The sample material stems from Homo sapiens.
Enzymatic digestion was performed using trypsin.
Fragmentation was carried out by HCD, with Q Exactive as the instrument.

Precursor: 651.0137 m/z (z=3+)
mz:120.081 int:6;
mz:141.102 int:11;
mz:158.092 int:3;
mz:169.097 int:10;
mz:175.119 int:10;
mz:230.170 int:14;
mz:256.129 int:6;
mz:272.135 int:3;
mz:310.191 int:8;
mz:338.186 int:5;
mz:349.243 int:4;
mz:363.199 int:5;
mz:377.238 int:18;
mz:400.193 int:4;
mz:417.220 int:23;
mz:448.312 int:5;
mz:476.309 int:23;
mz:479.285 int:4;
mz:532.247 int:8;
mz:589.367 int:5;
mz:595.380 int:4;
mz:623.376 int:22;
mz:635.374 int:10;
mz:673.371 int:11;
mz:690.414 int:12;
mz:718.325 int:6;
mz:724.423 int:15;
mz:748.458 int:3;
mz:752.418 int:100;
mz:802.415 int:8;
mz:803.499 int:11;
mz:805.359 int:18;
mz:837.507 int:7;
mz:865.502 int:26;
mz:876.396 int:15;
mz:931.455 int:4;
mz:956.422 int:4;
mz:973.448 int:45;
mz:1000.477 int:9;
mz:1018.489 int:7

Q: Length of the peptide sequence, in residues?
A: Residue count: 14.

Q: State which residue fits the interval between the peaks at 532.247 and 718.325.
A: The distance between the peaks is 186.078, which fits the residue mass of tryptophan (W), 186.079.

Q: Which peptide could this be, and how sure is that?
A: (tmt)-FVFEIIPASWDQNR (99%)

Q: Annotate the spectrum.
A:
immonium F: 120.081
PA-CO internal: 141.102
y1-NH3: 158.092
PA internal: 169.097
y1: 175.119
cleaved tag: 230.170
PAS internal: 256.129
y2-NH3: 272.135
a1: 349.243
b1: 377.238
y3-NH3: 400.193
y3: 417.220
a2: 448.312
b2: 476.309
y4: 532.247
a3: 595.380
b3: 623.376
y5: 718.325
a4: 724.423
b4: 752.418
y6: 805.359
a5: 837.507
b5: 865.502
y7: 876.396
y8-NH3: 956.422
y8: 973.448

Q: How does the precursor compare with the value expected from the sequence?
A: The mass error is -0.5 ppm, as the calculated m/z is 651.0140.

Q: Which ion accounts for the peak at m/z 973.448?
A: m/z 973.448 corresponds to y8, i.e. the last 8 residues (PASWDQNR), charge 1+.

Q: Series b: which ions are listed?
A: b1, b2, b3, b4 and b5.

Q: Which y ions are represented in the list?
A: y1, y3, y4, y5, y6, y7 and y8.